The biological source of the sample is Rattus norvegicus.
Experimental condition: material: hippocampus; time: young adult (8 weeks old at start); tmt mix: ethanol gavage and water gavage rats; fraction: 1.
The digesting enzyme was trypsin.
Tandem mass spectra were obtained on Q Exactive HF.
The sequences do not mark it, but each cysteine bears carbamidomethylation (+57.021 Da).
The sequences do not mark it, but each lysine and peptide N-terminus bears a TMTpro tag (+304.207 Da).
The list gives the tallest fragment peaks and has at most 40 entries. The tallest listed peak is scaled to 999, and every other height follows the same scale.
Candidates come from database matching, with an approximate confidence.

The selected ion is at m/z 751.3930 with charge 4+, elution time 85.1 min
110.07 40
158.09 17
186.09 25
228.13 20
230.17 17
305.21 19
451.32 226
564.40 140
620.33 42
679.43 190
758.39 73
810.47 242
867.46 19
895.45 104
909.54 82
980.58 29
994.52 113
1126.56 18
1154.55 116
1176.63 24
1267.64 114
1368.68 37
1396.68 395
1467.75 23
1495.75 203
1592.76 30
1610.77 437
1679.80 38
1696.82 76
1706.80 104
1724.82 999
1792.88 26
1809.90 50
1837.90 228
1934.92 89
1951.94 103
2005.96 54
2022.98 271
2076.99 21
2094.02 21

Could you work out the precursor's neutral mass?
Take the m/z, subtract 1.00728, multiply what remains by 4, and you get 3001.543 Da.

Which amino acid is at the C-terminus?
K, that is, lysine.

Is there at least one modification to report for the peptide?
No modifications to list.

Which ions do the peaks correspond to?
  451.32 y(1) +K
  564.40 y(2) +L
  679.43 y(3) +D
  810.47 y(4) +M
  909.54 y(5) +V
  980.58 y(6) +A
  758.39 b(5)
  895.45 b(6) +H
  994.52 b(7) +V
  1154.55 b(8) +C
  1267.64 b(9) +I
  1396.68 b(10) +E
  1495.75 b(11) +V
  1610.77 b(12) +D
  1724.82 b(13) +N
  1837.90 b(14) +I
  1951.94 b(15) +N
  2022.98 b(16) +A
  2094.02 b(17) +A
  1592.76 b(12)-H2O
  1706.80 b(13)-H2O
  1934.92 b(15)-NH3
  2005.96 b(16)-NH3
  2076.99 b(17)-NH3
  867.46 a(6)
  1126.56 a(8)
  1368.68 a(10)
  1467.75 a(11)
  1696.82 a(13)
  1809.90 a(14)
  158.09 internal NA-CO
  186.09 internal NA
  228.13 internal NI
  110.07 H immonium
  305.21 intact tag

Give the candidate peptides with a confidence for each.
AGGMHHVCIEVDNINAAVMDLK
Est. probability: 99%
Not ruled out: none

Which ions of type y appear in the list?
y1, y2, y3, y4, y5 and y6.